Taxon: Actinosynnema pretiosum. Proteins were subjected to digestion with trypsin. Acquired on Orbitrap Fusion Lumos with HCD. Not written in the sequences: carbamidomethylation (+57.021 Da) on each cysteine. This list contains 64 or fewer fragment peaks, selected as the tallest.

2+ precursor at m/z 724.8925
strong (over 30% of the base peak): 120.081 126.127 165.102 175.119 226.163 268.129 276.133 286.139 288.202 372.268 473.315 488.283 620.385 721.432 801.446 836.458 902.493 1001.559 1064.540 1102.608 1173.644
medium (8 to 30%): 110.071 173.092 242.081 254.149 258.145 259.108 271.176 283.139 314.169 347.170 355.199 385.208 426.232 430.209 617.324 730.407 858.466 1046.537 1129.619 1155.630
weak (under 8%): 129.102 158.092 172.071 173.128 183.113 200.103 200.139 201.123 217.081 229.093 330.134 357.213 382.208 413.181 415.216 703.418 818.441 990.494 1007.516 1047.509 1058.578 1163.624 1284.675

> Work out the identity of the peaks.
175.119 -> y1 | 288.202 -> y2 | 488.283 -> y4 | 617.324 -> y5 | 730.407 -> y6 | 801.446 -> y7 | 902.493 -> y8 | 1001.559 -> y9 | 1102.608 -> y10 | 1173.644 -> y11 | 276.133 -> b2 | 347.170 -> b3 | 158.092 -> y1-NH3 | 271.176 -> y2-NH3 | 1155.630 -> y11-H2O | 1284.675 -> y12-NH3 | 259.108 -> b2-NH3 | 430.209 -> b4-H2O | 173.092 -> int. AT | 173.128 -> int. TV-CO | 183.113 -> int. TV-H2O | 200.103 -> int. QA | 201.123 -> int. TV | 314.169 -> int. AIE | 385.208 -> int. AIEA | 415.216 -> int. TAIE | 120.081 -> imm. F

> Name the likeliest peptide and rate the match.
FQATVTAIEAELR - 99%

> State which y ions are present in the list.
y1, y2, y4, y5, y6, y7, y8, y9, y10 and y11.

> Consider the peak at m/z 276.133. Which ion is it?
m/z 276.133 represents b2, namely the first 2 residues (FQ), charge 1+.